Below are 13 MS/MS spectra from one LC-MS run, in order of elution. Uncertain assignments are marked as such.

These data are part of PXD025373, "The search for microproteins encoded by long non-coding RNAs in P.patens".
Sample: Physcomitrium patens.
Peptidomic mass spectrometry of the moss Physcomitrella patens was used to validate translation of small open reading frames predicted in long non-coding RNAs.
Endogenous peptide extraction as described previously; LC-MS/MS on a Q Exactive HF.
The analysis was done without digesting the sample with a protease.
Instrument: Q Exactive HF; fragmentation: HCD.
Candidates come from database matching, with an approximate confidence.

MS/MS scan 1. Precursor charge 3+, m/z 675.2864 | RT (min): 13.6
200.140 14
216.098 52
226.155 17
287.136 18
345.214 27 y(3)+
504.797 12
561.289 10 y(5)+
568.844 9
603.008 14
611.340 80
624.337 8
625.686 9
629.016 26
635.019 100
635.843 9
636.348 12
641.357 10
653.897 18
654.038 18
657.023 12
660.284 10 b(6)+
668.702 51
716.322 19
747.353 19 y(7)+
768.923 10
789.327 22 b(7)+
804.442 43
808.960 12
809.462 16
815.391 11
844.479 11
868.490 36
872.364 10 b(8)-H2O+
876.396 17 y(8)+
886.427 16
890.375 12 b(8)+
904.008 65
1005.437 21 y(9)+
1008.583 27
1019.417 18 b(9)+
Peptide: KETDDAETEEEDASEPKT
Match confidence: high
Competing matches: none
Elemental formula: C80H126N20O41
Calculated mass: 2022.8389 Da
Precursor error: -0.8 ppm
Intensity explained: 18%
Backbone bonds with an ion: 8 of 17
From protein: Endoplasmin homolog (LOC112291538, A9SVT7)
Probably mixed in: SQAKADDVAKGAKKTFGKAT/3 at m/z 674.70, with b(2)+ 216.098, b(3)+ 287.136, y(6)+ 624.337, b(7)+ 716.322, b(8)+ 815.391, b(9)+ 886.427, y(10)+ 1008.583

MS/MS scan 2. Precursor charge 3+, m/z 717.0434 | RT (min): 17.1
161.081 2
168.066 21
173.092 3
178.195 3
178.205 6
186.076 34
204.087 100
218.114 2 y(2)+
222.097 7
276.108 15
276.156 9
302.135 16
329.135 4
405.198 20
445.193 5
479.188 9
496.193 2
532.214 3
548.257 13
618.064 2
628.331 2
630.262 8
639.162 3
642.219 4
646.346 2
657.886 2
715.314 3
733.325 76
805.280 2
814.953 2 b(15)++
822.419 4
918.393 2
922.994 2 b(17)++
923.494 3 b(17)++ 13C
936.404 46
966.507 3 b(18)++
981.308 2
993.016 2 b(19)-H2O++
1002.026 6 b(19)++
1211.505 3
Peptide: FAKSRGGHVVNKVTFSESAQ
Match confidence: low
Competing matches: none

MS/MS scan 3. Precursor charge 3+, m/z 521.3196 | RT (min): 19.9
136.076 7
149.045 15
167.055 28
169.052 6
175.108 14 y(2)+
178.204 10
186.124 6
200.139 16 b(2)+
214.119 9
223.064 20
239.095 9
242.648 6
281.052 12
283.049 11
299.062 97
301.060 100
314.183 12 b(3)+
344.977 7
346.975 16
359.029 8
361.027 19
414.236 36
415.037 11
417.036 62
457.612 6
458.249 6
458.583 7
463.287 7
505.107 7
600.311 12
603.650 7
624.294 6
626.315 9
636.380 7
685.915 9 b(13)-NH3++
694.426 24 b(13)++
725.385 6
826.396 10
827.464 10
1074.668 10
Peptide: AKNPTPKKPLVVNVG
Match confidence: low
Competing matches: none

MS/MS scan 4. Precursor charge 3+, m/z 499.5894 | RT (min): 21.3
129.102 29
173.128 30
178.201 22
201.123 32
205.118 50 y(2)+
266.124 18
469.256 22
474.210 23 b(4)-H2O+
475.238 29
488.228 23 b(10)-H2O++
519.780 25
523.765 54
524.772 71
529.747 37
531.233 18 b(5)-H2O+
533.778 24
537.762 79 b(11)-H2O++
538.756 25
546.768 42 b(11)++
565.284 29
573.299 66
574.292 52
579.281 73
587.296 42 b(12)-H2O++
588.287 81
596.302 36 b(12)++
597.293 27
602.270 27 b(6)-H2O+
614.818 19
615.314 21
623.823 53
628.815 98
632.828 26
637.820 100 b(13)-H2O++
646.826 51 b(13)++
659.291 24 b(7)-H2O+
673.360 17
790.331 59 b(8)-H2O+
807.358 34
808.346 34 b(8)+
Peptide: EPHQGAGMKGVVTVS
Match confidence: high
Competing matches: none
Elemental formula: C63H105N19O21S
Calculated mass: 1495.7453 Da
Precursor error: +0.7 ppm
Intensity explained: 38%
Backbone bonds with an ion: 4 of 14
From protein: Plastocyanin, chloroplastic (PETE, Q9SXW9)

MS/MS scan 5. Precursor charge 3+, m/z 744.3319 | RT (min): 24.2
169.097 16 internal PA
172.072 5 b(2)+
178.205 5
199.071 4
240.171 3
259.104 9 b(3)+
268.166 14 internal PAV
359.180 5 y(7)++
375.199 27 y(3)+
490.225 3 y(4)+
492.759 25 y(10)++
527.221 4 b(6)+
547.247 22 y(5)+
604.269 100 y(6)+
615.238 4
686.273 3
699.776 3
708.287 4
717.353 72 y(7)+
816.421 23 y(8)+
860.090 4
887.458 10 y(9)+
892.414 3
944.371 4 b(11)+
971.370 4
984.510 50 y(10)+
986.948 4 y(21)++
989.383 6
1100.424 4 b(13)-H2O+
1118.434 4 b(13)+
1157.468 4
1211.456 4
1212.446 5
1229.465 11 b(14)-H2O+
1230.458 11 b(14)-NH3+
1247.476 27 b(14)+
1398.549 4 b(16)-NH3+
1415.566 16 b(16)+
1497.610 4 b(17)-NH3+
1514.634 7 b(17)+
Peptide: GNSPGNSGGSESSEPAVIGGDARE
Match confidence: very high
Competing matches: none
Elemental formula: C87H139N29O40
Calculated mass: 2229.9734 Da
Precursor error: +0.2 ppm
Intensity explained: 90%
Backbone bonds with an ion: 13 of 23
From protein: Uncharacterized protein (LOC112274375, A0A2K1IRI1)

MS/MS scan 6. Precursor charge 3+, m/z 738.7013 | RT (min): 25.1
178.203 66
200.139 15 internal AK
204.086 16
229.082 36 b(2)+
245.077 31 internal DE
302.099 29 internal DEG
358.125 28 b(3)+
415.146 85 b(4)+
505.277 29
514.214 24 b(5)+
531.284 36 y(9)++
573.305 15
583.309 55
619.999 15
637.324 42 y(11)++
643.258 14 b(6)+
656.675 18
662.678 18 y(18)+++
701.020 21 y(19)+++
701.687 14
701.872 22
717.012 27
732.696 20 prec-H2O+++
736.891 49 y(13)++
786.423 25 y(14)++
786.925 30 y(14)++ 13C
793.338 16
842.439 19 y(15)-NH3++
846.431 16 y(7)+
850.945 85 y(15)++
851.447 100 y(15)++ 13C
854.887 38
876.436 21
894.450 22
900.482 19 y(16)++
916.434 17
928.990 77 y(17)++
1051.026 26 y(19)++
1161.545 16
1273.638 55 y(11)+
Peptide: [+42.0106]-ADEGVEVAKPDSKDLQQQSK
Match confidence: very high
Competing matches: none
Elemental formula: C92H152N26O37
Calculated mass: 2213.0812 Da
Precursor error: +0.4 ppm
Intensity explained: 69%
Backbone bonds with an ion: 10 of 19
From protein: Nascent polypeptide-associated complex subunit alpha-like UBA domain-containing protein (LOC112292191, A9TLH0)

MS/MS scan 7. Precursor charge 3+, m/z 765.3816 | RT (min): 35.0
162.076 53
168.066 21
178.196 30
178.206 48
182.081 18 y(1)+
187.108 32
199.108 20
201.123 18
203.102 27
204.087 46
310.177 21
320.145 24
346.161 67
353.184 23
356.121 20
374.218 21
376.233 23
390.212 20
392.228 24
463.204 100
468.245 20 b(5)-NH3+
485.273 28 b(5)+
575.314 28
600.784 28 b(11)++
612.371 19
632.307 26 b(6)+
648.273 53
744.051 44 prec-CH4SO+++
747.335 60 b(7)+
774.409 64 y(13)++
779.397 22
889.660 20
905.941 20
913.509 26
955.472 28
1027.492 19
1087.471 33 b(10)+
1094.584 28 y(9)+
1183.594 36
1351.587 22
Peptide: [+42.0106]-ASGKVM[+15.9949]DPENLNENVKKTVY
Match confidence: high
Competing matches: none
Elemental formula: C98H160N26O35S
Calculated mass: 2293.1260 Da
Precursor error: -1.3 ppm
Intensity explained: 27%
Backbone bonds with an ion: 6 of 19
From protein: Aminotransferase class I/classII large domain-containing protein (LOC112293257, A9TW32)

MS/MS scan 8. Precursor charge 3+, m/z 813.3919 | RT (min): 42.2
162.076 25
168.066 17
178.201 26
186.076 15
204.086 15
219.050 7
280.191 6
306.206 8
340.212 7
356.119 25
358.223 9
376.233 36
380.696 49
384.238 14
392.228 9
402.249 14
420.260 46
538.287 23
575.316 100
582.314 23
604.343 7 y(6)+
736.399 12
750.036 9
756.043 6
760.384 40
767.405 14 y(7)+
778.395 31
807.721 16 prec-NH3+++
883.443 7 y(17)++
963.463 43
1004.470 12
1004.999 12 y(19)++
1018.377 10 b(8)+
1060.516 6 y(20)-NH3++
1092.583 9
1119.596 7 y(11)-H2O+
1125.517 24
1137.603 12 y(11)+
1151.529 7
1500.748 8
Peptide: [+42.0106]-MQQDKDDDVALGANKYGTRSAL
Match confidence: high
Competing matches: none
Elemental formula: C101H164N30O38S
Calculated mass: 2437.1544 Da
Precursor error: -0.2 ppm
Intensity explained: 12%
Backbone bonds with an ion: 6 of 21
From protein: Uncharacterized protein (LOC112281367, A9SPX3)

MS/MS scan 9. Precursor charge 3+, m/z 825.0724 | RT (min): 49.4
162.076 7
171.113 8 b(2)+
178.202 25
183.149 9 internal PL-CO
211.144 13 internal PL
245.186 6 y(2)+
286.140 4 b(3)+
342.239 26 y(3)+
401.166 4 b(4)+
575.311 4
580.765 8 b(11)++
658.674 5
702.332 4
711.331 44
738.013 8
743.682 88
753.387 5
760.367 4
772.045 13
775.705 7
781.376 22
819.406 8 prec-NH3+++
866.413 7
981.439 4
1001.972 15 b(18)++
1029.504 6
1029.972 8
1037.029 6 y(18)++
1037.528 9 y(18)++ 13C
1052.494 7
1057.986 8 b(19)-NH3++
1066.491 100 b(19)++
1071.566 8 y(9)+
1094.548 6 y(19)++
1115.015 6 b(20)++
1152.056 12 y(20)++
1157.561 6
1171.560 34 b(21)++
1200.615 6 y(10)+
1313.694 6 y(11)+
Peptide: GLDDGTSRKDDIESDRIEEPLL
Match confidence: high
Competing matches: none
Elemental formula: C102H169N29O42
Calculated mass: 2472.1980 Da
Precursor error: -1.1 ppm
Intensity explained: 52%
Backbone bonds with an ion: 10 of 21
From protein: Choline transporter-like protein (LOC112292573, A9TQR9)

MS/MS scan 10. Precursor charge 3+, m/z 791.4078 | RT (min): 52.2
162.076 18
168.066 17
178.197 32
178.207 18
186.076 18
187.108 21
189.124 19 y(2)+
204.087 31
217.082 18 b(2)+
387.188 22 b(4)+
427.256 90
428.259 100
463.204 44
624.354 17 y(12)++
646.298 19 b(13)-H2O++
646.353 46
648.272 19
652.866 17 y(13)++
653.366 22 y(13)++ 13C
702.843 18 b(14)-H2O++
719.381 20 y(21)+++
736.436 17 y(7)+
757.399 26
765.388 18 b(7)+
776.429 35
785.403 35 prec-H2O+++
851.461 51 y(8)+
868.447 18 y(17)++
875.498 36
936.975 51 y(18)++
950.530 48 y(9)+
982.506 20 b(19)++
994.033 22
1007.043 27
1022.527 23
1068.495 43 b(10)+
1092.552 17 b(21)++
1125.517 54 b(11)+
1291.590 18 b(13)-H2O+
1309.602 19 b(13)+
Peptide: DTLGLHQSSEGPSLVDKAKGYLG
Match confidence: very high
Competing matches: none
Elemental formula: C103H166N28O36
Calculated mass: 2371.2020 Da
Precursor error: -0.2 ppm
Intensity explained: 48%
Backbone bonds with an ion: 13 of 22
From protein: Uncharacterized protein (LOC112275912, A0A2K1IJ93)

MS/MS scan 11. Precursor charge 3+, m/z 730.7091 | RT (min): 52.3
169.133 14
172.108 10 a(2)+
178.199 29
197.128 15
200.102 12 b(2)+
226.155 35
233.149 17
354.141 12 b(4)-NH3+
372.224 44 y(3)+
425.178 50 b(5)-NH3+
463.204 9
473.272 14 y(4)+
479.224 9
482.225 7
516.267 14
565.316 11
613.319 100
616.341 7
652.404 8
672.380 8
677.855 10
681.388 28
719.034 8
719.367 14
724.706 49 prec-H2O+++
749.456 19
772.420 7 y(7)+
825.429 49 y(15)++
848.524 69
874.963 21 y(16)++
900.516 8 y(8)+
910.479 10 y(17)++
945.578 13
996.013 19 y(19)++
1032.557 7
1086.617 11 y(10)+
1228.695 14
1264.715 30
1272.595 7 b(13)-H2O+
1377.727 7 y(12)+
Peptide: QAGNAVSNAYQSVKEAVTPKQ
Match confidence: very high
Competing matches: none
Elemental formula: C93H152N28O33
Calculated mass: 2189.1077 Da
Precursor error: -1.0 ppm
Intensity explained: 40%
Backbone bonds with an ion: 10 of 20
Probably mixed in: VPPKLAELPPGETL/2 at m/z 730.92, with b(2)+ 197.128, y(2)+ 233.149, y(5)+ 516.267, y(6)+ 613.319, b(8)+ 848.524, b(9)+ 945.578, b(12)+ 1228.695, y(12)+ 1264.715

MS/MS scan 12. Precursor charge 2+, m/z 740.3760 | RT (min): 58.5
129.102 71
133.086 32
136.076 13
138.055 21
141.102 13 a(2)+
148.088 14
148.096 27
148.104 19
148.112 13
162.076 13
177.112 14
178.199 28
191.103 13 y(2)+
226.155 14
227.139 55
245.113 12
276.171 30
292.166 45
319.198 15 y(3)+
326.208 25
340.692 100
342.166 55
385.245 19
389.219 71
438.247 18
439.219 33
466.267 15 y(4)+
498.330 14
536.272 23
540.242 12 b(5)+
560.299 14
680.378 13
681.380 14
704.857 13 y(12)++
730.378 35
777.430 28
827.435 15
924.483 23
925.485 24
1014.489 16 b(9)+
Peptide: APNEQFDIVFKTA
Match confidence: high
Competing matches: none
Elemental formula: C68H102N16O21
Calculated mass: 1478.7405 Da
Precursor error: -2.1 ppm
Intensity explained: 9%
Backbone bonds with an ion: 5 of 12
From protein: Plastocyanin (LOC112295042, A9RDX6)

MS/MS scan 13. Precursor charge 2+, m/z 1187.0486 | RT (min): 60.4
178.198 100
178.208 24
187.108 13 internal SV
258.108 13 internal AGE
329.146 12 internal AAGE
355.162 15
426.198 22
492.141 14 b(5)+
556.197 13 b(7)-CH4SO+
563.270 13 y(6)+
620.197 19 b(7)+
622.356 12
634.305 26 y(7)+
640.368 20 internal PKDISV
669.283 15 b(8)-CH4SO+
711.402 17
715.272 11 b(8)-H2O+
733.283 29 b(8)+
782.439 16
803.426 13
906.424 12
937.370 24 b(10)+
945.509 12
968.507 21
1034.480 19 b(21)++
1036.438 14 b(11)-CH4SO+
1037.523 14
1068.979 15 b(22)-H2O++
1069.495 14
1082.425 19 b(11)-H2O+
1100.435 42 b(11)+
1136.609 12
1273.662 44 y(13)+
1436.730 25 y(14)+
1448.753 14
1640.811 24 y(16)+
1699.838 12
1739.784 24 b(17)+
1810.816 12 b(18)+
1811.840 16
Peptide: M[+15.9949]GGDDGALGFYPKDISVAAGESVT
Match confidence: high
Competing matches: none
Elemental formula: C102H157N25O38S
Calculated mass: 2372.0842 Da
Precursor error: -0.7 ppm
Intensity explained: 57%
Backbone bonds with an ion: 8 of 23
From protein: Plastocyanin, chloroplastic (PETE, Q9SXW9)